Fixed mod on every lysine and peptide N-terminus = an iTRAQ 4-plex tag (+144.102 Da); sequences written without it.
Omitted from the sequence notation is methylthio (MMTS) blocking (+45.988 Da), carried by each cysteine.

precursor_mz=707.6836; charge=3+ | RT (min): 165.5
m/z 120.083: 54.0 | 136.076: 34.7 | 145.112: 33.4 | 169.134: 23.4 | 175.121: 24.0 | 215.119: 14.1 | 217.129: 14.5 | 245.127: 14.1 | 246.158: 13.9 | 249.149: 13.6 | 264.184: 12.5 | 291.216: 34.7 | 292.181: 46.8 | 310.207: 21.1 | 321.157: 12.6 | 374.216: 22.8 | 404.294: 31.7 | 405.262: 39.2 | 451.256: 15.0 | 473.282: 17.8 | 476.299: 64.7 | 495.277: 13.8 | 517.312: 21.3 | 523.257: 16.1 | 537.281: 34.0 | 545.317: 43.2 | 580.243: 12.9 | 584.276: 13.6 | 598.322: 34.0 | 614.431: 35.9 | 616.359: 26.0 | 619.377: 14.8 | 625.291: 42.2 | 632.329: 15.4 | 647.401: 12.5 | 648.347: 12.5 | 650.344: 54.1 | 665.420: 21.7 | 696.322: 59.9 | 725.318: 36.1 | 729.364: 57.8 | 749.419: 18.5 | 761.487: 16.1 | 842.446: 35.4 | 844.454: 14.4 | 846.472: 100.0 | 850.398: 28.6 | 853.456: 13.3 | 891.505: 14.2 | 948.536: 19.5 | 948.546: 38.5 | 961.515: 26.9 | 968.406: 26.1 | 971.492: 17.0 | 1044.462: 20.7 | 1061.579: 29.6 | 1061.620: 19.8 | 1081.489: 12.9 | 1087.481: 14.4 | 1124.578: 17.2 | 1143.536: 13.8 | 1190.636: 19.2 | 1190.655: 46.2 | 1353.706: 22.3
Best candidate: FIACAPGFYDPVLYAAGR (confidence 99%)
Modifications: only the fixed ones
Precursor error: -2.6 ppm
Explained intensity: 37%
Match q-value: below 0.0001
Neutral mass: 2120.029 Da
Assigned peaks: 120.083 (Imm-F) | 136.076 (Imm-Y) | 175.121 (y1) | 264.184 (a1) | 292.181 (b1) | 374.216 (y4) | 405.262 (b2) | 476.299 (b3) | 537.281 (y5) | 580.243 (internal-PGFYD) | 625.291 (b4) | 696.322 (b5) | 749.419 (y7) | 846.472 (y8) | 850.398 (b7) | 961.515 (y9) | 1124.578 (y10)

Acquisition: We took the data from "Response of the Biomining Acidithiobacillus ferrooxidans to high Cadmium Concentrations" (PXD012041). The sample originates from Acidithiobacillus ferrooxidans ATCC 53993. Sample details: strain: ATCC 53993; material: cells; itraq mix: control (114), adapted to 100 mM CdSO4 (115), 60 min shock in 75 mM CdSO4 (116). Digestion was done with trypsin. Mass spectrometer: TripleTOF 5600.